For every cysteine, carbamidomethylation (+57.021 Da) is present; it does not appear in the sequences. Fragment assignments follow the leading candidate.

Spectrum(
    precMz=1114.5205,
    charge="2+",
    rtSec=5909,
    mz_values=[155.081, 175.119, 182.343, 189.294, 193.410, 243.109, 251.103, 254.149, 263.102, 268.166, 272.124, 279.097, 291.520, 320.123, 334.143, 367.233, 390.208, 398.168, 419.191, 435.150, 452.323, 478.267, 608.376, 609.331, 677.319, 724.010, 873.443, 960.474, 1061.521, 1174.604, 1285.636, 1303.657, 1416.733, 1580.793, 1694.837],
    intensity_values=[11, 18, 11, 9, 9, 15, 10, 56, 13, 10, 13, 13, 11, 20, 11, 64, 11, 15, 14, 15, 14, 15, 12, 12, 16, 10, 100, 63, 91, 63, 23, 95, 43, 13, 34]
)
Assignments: 175.119: y1 +R, 390.208: y3 +QS, 677.319: y6 +ASE, 873.443: y8 +PV, 960.474: y9 +S, 1061.521: y10 +T, 1174.604: y11 +L, 1303.657: y12 +E, 1416.733: y13 +I, 1694.837: y15 +DY, 435.150: b4, 1285.636: y12-18, 251.103: internal DY-28, 263.102: internal DF, 268.166: internal PVA, 272.124: internal GVD, 279.097: internal DY, 320.123: internal DFG, 419.191: internal DFGV
Sequences that fit:
1) DDFGVDYIELTSPVASEQSR: 98%
Calculated monoisotopic mass: 2227.0281 Da; Precursor mass error: -0.7 ppm; Matched intensity: 70%; Backbone bonds with an ion: 11 of 19; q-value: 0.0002; Neutral mass: 2227.026 Da; Peptide ends: one end was not made by the enzyme; Order taken from the database: D1-G4, D6-Y7, P13-V14, A15-E17, Q18-S19

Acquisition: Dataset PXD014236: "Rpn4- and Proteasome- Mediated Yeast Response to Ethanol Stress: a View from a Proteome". The specimen is from Saccharomyces cerevisiae. Recorded for this sample: medium: YPD. Proteins were proteolysed with trypsin. Instrument | Q Exactive HF.